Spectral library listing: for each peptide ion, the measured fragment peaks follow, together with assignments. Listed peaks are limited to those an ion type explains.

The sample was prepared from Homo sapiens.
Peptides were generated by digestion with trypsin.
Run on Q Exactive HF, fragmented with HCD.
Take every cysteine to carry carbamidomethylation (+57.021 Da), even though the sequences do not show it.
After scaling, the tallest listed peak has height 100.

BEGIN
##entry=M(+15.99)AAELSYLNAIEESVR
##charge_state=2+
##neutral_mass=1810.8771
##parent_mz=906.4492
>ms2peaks
- mz=1280.646 abundance=100.0 ann=y11
- mz=219.080 abundance=58.5 ann=b2
- mz=1030.545 abundance=53.4 ann=y9
- mz=917.467 abundance=51.0 ann=y8
- mz=1393.736 abundance=40.7 ann=y12
- mz=290.118 abundance=37.4 ann=b3
- mz=1194.615 abundance=34.8 ann=y10 M+1
- mz=1193.622 abundance=33.3 ann=y10
- mz=803.426 abundance=28.6 ann=y7
- mz=136.076 abundance=28.5 ann=imm. Y
- mz=175.119 abundance=25.6 ann=y1
- mz=1522.787 abundance=23.5 ann=y13
- mz=191.085 abundance=21.6 ann=a2
- mz=419.159 abundance=21.2 ann=b4
- mz=619.300 abundance=19.4 ann=y5
- mz=226.119 abundance=12.8 ann=b3-CH4SO
- mz=173.129 abundance=10.8 ann=internal-LS-CO
- mz=732.382 abundance=8.3 ann=y6
- mz=490.262 abundance=8.2 ann=y4
- mz=361.219 abundance=7.8 ann=y3
- mz=314.171 abundance=7.2 ann=internal-AEL
- mz=355.161 abundance=7.0 ann=b4-CH4SO
- mz=201.124 abundance=6.3 ann=internal-LS
- mz=228.135 abundance=5.6 ann=internal-LN
- mz=155.081 abundance=4.6 ann=b2-CH4SO
END
Estimated probability: 0.99

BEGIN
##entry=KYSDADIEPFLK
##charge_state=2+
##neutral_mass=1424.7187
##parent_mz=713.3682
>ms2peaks
- mz=129.102 abundance=100.0 ann=y1-H2O
- mz=504.318 abundance=29.8 ann=y4
- mz=136.076 abundance=22.6 ann=imm. Y
- mz=147.113 abundance=14.7 ann=y1
- mz=260.197 abundance=13.1 ann=y2
- mz=130.087 abundance=11.9 ann=y1-NH3
- mz=1134.573 abundance=10.8 ann=y10
- mz=120.081 abundance=10.2 ann=imm. F
- mz=922.420 abundance=9.9 ann=b8
- mz=1166.525 abundance=6.0 ann=b10
- mz=102.055 abundance=5.5 ann=imm. E
- mz=633.357 abundance=5.0 ann=y5
- mz=292.166 abundance=4.8 ann=b2
- mz=680.283 abundance=4.7 ann=b6
- mz=793.365 abundance=4.4 ann=b7
- mz=932.507 abundance=4.3 ann=y8
- mz=1047.533 abundance=4.3 ann=y9
- mz=101.108 abundance=4.2 ann=a1
END
Estimated probability: 0.99